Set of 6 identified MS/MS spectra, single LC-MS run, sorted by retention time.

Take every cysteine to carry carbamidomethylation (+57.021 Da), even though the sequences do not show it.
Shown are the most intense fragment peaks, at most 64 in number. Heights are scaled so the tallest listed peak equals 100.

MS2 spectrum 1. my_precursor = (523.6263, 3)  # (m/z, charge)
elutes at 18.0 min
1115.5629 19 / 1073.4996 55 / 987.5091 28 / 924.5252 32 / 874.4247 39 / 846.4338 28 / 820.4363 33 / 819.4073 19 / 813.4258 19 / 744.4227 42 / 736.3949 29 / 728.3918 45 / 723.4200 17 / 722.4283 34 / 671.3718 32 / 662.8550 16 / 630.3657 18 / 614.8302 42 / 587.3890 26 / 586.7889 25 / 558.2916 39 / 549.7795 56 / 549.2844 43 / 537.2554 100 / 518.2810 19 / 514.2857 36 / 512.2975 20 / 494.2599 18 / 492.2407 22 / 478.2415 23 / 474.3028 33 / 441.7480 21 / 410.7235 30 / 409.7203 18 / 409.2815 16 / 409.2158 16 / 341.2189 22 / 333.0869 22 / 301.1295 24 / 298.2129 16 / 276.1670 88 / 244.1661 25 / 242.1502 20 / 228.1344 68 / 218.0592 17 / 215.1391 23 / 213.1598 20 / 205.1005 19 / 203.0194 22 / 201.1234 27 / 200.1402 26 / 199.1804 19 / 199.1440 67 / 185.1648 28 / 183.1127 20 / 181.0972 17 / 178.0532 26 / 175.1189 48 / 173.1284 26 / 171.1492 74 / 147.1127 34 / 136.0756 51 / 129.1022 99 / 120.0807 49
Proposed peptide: INLIQIDETEKPR
Posterior probability: 99%
Mods: none; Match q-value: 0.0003
Peak assignments:
1115.5629 19 <y9> / 1073.4996 55 <?> / 987.5091 28 <y8> / 924.5252 32 <?> / 874.4247 39 <y7> / 846.4338 28 <?> / 820.4363 33 <?> / 819.4073 19 <?> / 813.4258 19 <?> / 744.4227 42 <?> / 736.3949 29 <?> / 728.3918 45 <y12^2+> / 723.4200 17 <?> / 722.4283 34 <?> / 671.3718 32 <y11^2+> / 662.8550 16 <y11-NH3^2+> / 630.3657 18 <?> / 614.8302 42 <y10^2+> / 587.3890 26 <?> / 586.7889 25 <?> / 558.2916 39 <y9^2+> / 549.7795 56 <y9-NH3^2+> / 549.2844 43 <y9-H2O^2+> / 537.2554 100 <?> / 518.2810 19 <?> / 514.2857 36 <?> / 512.2975 20 <?> / 494.2599 18 <y8^2+> / 492.2407 22 <?> / 478.2415 23 <?> / 474.3028 33 <?> / 441.7480 21 <?> / 410.7235 30 <?> / 409.7203 18 <?> / 409.2815 16 <?> / 409.2158 16 <?> / 341.2189 22 <b3> / 333.0869 22 <?> / 301.1295 24 <?> / 298.2129 16 <?> / 276.1670 88 <?> / 244.1661 25 <?> / 242.1502 20 <?> / 228.1344 68 <b2> / 218.0592 17 <?> / 215.1391 23 <?> / 213.1598 20 <?> / 205.1005 19 <?> / 203.0194 22 <?> / 201.1234 27 <?> / 200.1402 26 <a2> / 199.1804 19 <?> / 199.1440 67 <?> / 185.1648 28 <?> / 183.1127 20 <?> / 181.0972 17 <?> / 178.0532 26 <?> / 175.1189 48 <y1> / 173.1284 26 <?> / 171.1492 74 <?> / 147.1127 34 <?> / 136.0756 51 <?> / 129.1022 99 <?> / 120.0807 49 <?>

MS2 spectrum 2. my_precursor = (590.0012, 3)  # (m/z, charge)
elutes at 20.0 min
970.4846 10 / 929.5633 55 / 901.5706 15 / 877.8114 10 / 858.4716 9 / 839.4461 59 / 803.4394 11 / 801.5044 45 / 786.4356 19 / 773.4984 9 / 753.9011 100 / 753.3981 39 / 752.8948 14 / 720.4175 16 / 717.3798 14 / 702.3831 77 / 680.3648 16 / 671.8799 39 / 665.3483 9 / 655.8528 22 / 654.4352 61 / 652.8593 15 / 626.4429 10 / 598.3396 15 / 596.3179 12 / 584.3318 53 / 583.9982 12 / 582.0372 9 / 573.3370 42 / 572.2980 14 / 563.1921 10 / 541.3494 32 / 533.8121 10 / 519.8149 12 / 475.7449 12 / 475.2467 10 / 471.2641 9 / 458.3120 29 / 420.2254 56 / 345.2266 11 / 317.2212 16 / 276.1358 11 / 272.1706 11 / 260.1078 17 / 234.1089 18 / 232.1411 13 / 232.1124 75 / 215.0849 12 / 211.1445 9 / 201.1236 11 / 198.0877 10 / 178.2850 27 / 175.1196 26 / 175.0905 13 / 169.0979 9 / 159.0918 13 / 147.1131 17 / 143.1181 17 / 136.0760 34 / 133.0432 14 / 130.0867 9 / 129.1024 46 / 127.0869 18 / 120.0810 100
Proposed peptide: LRSALLFQHEDLIGR
Posterior probability: 99%
Mods: none; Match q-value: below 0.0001
Peak assignments:
970.4846 10 <?> / 929.5633 55 <b8> / 901.5706 15 <a8> / 877.8114 10 <?> / 858.4716 9 <?> / 839.4461 59 <y7> / 803.4394 11 <?> / 801.5044 45 <b7> / 786.4356 19 <?> / 773.4984 9 <?> / 753.9011 100 <?> / 753.3981 39 <?> / 752.8948 14 <?> / 720.4175 16 <?> / 717.3798 14 <?> / 702.3831 77 <y6> / 680.3648 16 <?> / 671.8799 39 <?> / 665.3483 9 <?> / 655.8528 22 <b11^2+> / 654.4352 61 <b6> / 652.8593 15 <?> / 626.4429 10 <a6> / 598.3396 15 <b10^2+> / 596.3179 12 <?> / 584.3318 53 <precursor-NH3^3+> / 583.9982 12 <precursor-H2O^3+> / 582.0372 9 <?> / 573.3370 42 <y5> / 572.2980 14 <?> / 563.1921 10 <?> / 541.3494 32 <b5> / 533.8121 10 <b9^2+> / 519.8149 12 <?> / 475.7449 12 <y8-NH3^2+> / 475.2467 10 <y8-H2O^2+> / 471.2641 9 <y12^3+> / 458.3120 29 <y4> / 420.2254 56 <y7^2+> / 345.2266 11 <y3> / 317.2212 16 <?> / 276.1358 11 <int FQ> / 272.1706 11 <?> / 260.1078 17 <?> / 234.1089 18 <?> / 232.1411 13 <y2> / 232.1124 75 <?> / 215.0849 12 <?> / 211.1445 9 <?> / 201.1236 11 <?> / 198.0877 10 <?> / 178.2850 27 <?> / 175.1196 26 <y1> / 175.0905 13 <?> / 169.0979 9 <?> / 159.0918 13 <?> / 147.1131 17 <?> / 143.1181 17 <?> / 136.0760 34 <?> / 133.0432 14 <?> / 130.0867 9 <?> / 129.1024 46 <?> / 127.0869 18 <b2-NH3^2+> / 120.0810 100 <imm(F)>

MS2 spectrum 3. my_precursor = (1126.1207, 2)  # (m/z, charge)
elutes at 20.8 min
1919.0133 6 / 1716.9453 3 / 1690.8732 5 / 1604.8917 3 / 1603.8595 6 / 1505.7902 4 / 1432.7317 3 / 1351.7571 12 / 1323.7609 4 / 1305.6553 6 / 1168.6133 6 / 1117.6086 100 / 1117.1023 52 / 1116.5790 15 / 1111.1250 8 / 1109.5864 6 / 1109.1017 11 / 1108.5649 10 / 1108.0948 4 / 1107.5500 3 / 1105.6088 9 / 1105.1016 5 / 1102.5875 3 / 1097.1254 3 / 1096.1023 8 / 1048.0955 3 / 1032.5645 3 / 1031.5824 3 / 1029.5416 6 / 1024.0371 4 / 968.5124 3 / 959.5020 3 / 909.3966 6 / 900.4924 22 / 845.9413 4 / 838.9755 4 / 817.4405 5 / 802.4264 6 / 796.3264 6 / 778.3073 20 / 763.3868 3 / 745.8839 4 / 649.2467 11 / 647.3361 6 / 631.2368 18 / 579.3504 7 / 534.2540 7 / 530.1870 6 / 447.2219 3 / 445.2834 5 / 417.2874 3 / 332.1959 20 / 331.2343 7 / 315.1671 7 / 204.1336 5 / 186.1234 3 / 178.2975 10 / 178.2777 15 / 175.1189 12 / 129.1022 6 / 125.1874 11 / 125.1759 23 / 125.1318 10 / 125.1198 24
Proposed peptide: LAFLVGQSIHREPNLSLSNR
Posterior probability: 90%
Mods: none; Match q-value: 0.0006
Peak assignments:
1919.0133 6 <?> / 1716.9453 3 <?> / 1690.8732 5 <y15-NH3> / 1604.8917 3 <?> / 1603.8595 6 <?> / 1505.7902 4 <y13-NH3> / 1432.7317 3 <?> / 1351.7571 12 <b12> / 1323.7609 4 <a12> / 1305.6553 6 <y11-NH3> / 1168.6133 6 <y10-NH3> / 1117.6086 100 <precursor-NH3^2+> / 1117.1023 52 <precursor-H2O^2+> / 1116.5790 15 <?> / 1111.1250 8 <?> / 1109.5864 6 <?> / 1109.1017 11 <?> / 1108.5649 10 <?> / 1108.0948 4 <?> / 1107.5500 3 <?> / 1105.6088 9 <?> / 1105.1016 5 <?> / 1102.5875 3 <?> / 1097.1254 3 <?> / 1096.1023 8 <?> / 1048.0955 3 <?> / 1032.5645 3 <?> / 1031.5824 3 <?> / 1029.5416 6 <y9> / 1024.0371 4 <?> / 968.5124 3 <?> / 959.5020 3 <?> / 909.3966 6 <?> / 900.4924 22 <y8> / 845.9413 4 <y15-NH3^2+> / 838.9755 4 <?> / 817.4405 5 <?> / 802.4264 6 <?> / 796.3264 6 <?> / 778.3073 20 <?> / 763.3868 3 <?> / 745.8839 4 <?> / 649.2467 11 <?> / 647.3361 6 <?> / 631.2368 18 <?> / 579.3504 7 <?> / 534.2540 7 <?> / 530.1870 6 <?> / 447.2219 3 <?> / 445.2834 5 <b4> / 417.2874 3 <a4> / 332.1959 20 <b3> / 331.2343 7 <?> / 315.1671 7 <?> / 204.1336 5 <?> / 186.1234 3 <?> / 178.2975 10 <?> / 178.2777 15 <?> / 175.1189 12 <y1> / 129.1022 6 <?> / 125.1874 11 <?> / 125.1759 23 <?> / 125.1318 10 <?> / 125.1198 24 <?>
Likely also present: GKEFSGRPQMVTLGLLSDQGK [z=2] - 186.1234 b2, 204.1336 y2, 315.1671 b3, 447.2219 y4, 534.2540 y5, 647.3361 y6, 817.4405 y8, 1031.5824 y10

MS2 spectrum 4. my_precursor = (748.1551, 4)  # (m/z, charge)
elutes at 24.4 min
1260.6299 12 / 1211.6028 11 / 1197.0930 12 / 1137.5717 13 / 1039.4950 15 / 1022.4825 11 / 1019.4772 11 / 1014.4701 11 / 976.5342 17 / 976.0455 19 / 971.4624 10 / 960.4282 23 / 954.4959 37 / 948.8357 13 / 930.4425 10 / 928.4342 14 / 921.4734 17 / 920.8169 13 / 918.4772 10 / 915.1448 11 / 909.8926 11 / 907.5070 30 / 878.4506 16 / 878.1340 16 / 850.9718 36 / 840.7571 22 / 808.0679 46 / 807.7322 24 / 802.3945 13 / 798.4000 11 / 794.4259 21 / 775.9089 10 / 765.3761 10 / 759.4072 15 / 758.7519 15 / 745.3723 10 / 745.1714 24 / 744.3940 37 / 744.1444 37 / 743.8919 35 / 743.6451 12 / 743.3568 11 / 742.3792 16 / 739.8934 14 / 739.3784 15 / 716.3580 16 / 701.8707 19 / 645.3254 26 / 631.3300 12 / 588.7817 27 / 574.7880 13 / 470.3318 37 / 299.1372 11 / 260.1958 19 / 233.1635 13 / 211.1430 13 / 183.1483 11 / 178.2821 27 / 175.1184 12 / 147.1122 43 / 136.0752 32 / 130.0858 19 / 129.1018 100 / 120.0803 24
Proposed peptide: KTELEDHSVHLLFSANRWEQVPLIK
Posterior probability: 90%
Mods: none; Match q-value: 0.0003
Peak assignments:
1260.6299 12 <b21^2+> / 1211.6028 11 <?> / 1197.0930 12 <?> / 1137.5717 13 <?> / 1039.4950 15 <b9> / 1022.4825 11 <b9-NH3> / 1019.4772 11 <?> / 1014.4701 11 <?> / 976.5342 17 <?> / 976.0455 19 <y16^2+> / 971.4624 10 <?> / 960.4282 23 <?> / 954.4959 37 <y24^3+> / 948.8357 13 <?> / 930.4425 10 <?> / 928.4342 14 <?> / 921.4734 17 <?> / 920.8169 13 <y23^3+> / 918.4772 10 <?> / 915.1448 11 <?> / 909.8926 11 <?> / 907.5070 30 <?> / 878.4506 16 <?> / 878.1340 16 <?> / 850.9718 36 <y14^2+> / 840.7571 22 <b21^3+> / 808.0679 46 <b20^3+ M+1> / 807.7322 24 <b20^3+> / 802.3945 13 <?> / 798.4000 11 <?> / 794.4259 21 <y13^2+> / 775.9089 10 <?> / 765.3761 10 <?> / 759.4072 15 <?> / 758.7519 15 <y19^3+> / 745.3723 10 <?> / 745.1714 24 <?> / 744.3940 37 <precursor-NH3^4+ M+2> / 744.1444 37 <precursor-NH3^4+ M+1> / 743.8919 35 <precursor-NH3^4+> / 743.6451 12 <precursor-H2O^4+> / 743.3568 11 <?> / 742.3792 16 <?> / 739.8934 14 <?> / 739.3784 15 <?> / 716.3580 16 <?> / 701.8707 19 <b12^2+> / 645.3254 26 <b11^2+> / 631.3300 12 <?> / 588.7817 27 <b10^2+> / 574.7880 13 <?> / 470.3318 37 <y4> / 299.1372 11 <?> / 260.1958 19 <y2> / 233.1635 13 <?> / 211.1430 13 <int PL> / 183.1483 11 <int PL-CO> / 178.2821 27 <?> / 175.1184 12 <?> / 147.1122 43 <y1> / 136.0752 32 <?> / 130.0858 19 <y1-NH3> / 129.1018 100 <y1-H2O> / 120.0803 24 <imm(F)>

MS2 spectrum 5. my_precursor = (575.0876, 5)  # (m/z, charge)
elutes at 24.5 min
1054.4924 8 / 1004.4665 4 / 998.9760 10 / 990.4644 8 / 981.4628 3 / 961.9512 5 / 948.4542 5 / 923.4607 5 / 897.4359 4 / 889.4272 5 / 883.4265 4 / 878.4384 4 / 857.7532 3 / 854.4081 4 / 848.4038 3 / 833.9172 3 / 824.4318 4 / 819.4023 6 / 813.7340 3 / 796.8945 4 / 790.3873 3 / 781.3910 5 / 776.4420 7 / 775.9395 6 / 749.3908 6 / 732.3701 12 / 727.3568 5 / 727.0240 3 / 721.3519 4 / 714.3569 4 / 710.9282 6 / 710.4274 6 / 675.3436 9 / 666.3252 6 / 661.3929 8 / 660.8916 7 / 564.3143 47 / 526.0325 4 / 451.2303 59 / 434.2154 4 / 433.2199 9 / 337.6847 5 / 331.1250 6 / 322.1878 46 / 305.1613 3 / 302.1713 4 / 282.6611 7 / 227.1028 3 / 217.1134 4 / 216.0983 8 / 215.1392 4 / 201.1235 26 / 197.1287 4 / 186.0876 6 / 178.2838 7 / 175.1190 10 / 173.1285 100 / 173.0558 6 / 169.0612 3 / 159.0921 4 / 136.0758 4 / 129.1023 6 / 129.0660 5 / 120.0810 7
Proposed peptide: SLTNDWEEHLAVKHFSVEGQLEFR
Posterior probability: 90%
Mods: none; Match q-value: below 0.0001
Peak assignments:
1054.4924 8 <?> / 1004.4665 4 <?> / 998.9760 10 <?> / 990.4644 8 <?> / 981.4628 3 <?> / 961.9512 5 <?> / 948.4542 5 <?> / 923.4607 5 <?> / 897.4359 4 <?> / 889.4272 5 <?> / 883.4265 4 <?> / 878.4384 4 <y7> / 857.7532 3 <?> / 854.4081 4 <?> / 848.4038 3 <?> / 833.9172 3 <?> / 824.4318 4 <?> / 819.4023 6 <y20^3+> / 813.7340 3 <?> / 796.8945 4 <?> / 790.3873 3 <?> / 781.3910 5 <?> / 776.4420 7 <?> / 775.9395 6 <?> / 749.3908 6 <y6> / 732.3701 12 <y6-NH3> / 727.3568 5 <b19^3+> / 727.0240 3 <?> / 721.3519 4 <?> / 714.3569 4 <?> / 710.9282 6 <?> / 710.4274 6 <?> / 675.3436 9 <y5-NH3> / 666.3252 6 <y11-NH3^2+> / 661.3929 8 <?> / 660.8916 7 <?> / 564.3143 47 <y4> / 526.0325 4 <?> / 451.2303 59 <y3> / 434.2154 4 <?> / 433.2199 9 <y3-H2O> / 337.6847 5 <y5-H2O^2+> / 331.1250 6 <int TND> / 322.1878 46 <y2> / 305.1613 3 <y2-NH3> / 302.1713 4 <b3> / 282.6611 7 <y4^2+> / 227.1028 3 <?> / 217.1134 4 <y3-H2O^2+> / 216.0983 8 <int TN> / 215.1392 4 <int LT> / 201.1235 26 <b2> / 197.1287 4 <int LT-H2O> / 186.0876 6 <int GQ> / 178.2838 7 <?> / 175.1190 10 <y1> / 173.1285 100 <a2> / 173.0558 6 <?> / 169.0612 3 <?> / 159.0921 4 <imm(W)> / 136.0758 4 <?> / 129.1023 6 <?> / 129.0660 5 <?> / 120.0810 7 <imm(F)>

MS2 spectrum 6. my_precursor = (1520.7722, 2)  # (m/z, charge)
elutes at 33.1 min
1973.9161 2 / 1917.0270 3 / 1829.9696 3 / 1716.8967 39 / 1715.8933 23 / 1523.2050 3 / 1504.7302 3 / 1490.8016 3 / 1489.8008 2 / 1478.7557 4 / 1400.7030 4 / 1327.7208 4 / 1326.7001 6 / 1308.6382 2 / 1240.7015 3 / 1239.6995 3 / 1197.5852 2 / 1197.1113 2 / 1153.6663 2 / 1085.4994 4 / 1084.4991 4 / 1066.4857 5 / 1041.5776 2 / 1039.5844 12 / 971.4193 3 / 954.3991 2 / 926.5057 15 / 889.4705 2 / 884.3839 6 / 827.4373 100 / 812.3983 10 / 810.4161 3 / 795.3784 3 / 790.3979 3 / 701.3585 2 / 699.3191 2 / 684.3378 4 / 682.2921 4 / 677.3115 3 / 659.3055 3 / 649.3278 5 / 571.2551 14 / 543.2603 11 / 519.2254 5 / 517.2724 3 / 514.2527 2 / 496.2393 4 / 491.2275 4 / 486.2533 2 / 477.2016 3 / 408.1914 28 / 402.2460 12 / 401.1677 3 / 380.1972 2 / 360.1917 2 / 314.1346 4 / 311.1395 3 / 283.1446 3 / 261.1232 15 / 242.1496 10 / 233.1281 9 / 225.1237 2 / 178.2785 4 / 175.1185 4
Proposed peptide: IQPYFYPTDSIPEYSSILVPNVDNIR
Posterior probability: 90%
Mods: none; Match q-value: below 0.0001
Peak assignments:
1973.9161 2 <?> / 1917.0270 3 <?> / 1829.9696 3 <?> / 1716.8967 39 <y15 M+1> / 1715.8933 23 <y15> / 1523.2050 3 <?> / 1504.7302 3 <?> / 1490.8016 3 <y13 M+1> / 1489.8008 2 <y13> / 1478.7557 4 <?> / 1400.7030 4 <?> / 1327.7208 4 <?> / 1326.7001 6 <?> / 1308.6382 2 <?> / 1240.7015 3 <y11 M+1> / 1239.6995 3 <y11> / 1197.5852 2 <?> / 1197.1113 2 <?> / 1153.6663 2 <?> / 1085.4994 4 <?> / 1084.4991 4 <?> / 1066.4857 5 <?> / 1041.5776 2 <?> / 1039.5844 12 <y9> / 971.4193 3 <?> / 954.3991 2 <?> / 926.5057 15 <y8> / 889.4705 2 <?> / 884.3839 6 <?> / 827.4373 100 <y7> / 812.3983 10 <b6> / 810.4161 3 <y7-NH3> / 795.3784 3 <b6-NH3> / 790.3979 3 <?> / 701.3585 2 <?> / 699.3191 2 <?> / 684.3378 4 <?> / 682.2921 4 <?> / 677.3115 3 <int PEYSSI> / 659.3055 3 <?> / 649.3278 5 <b5> / 571.2551 14 <int PYFY> / 543.2603 11 <?> / 519.2254 5 <?> / 517.2724 3 <y4> / 514.2527 2 <int PTDSI> / 496.2393 4 <?> / 491.2275 4 <?> / 486.2533 2 <?> / 477.2016 3 <?> / 408.1914 28 <int PYF> / 402.2460 12 <y3> / 401.1677 3 <int PTDS> / 380.1972 2 <?> / 360.1917 2 <?> / 314.1346 4 <int PTD> / 311.1395 3 <int YF> / 283.1446 3 <int YF-CO> / 261.1232 15 <int PY> / 242.1496 10 <b2> / 233.1281 9 <int PY-CO> / 225.1237 2 <b2-NH3> / 178.2785 4 <?> / 175.1185 4 <y1>

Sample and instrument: This sample is of Mus musculus origin. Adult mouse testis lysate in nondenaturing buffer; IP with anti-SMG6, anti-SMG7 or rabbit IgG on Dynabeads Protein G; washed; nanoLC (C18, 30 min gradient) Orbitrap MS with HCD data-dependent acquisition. Recorded for this sample: material: chromatoid body from testis; genotype: Smg6 germ-cell conditional knockout (Ngn3-Cre); extract: DDX4 immunoprecipitation (chromatoid body isolation). The peptides result from digestion with trypsin. Instrument and fragmentation method: LTQ Orbitrap Elite, HCD.